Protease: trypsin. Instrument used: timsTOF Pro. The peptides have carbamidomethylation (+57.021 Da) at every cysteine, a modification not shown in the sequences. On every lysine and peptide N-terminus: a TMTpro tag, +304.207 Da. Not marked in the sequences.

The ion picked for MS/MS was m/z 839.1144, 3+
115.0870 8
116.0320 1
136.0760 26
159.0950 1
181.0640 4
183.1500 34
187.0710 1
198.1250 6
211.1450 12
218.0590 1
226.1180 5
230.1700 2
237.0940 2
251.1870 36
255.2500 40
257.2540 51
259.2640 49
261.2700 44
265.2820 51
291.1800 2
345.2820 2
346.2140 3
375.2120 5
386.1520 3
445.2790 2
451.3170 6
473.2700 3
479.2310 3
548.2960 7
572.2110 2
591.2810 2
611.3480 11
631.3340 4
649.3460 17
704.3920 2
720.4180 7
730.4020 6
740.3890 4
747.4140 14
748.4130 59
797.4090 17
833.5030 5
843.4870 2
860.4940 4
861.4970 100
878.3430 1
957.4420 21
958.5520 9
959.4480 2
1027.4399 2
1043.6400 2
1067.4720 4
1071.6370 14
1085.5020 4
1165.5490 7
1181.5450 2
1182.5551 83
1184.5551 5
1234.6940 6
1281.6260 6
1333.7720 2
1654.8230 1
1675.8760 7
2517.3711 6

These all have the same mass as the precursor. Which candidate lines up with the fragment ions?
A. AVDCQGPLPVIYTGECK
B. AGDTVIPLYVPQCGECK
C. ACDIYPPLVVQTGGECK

AGDTVIPLYVPQCGECK, labeled B. Looking at matched b and y ions, we get 4 for A, 18 for B and 4 for C.

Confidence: 99%
Fragment ions: 136.0760 -> imm Y, 183.1500 -> internal IP-CO, 187.0710 -> internal GE, 198.1250 -> internal PQ-CO, 211.1450 -> internal IP, 218.0590 -> internal CG, 226.1180 -> internal PQ, 451.3170 -> y1, 479.2310 -> y5^2, 548.2960 -> b3, 572.2110 -> internal PQCGE, 611.3480 -> y2, 631.3340 -> b4-H2O, 649.3460 -> b4, 720.4180 -> a5, 730.4020 -> b5-H2O, 740.3890 -> y3, 748.4130 -> b5, 797.4090 -> y4, 833.5030 -> a6, 843.4870 -> b6-H2O, 861.4970 -> b6, 957.4420 -> y5, 958.5520 -> b7, 1043.6400 -> a8, 1071.6370 -> b8, 1085.5020 -> y6, 1182.5551 -> y7, 1234.6940 -> b9, 1281.6260 -> y8, 1333.7720 -> b10, 1654.8230 -> y11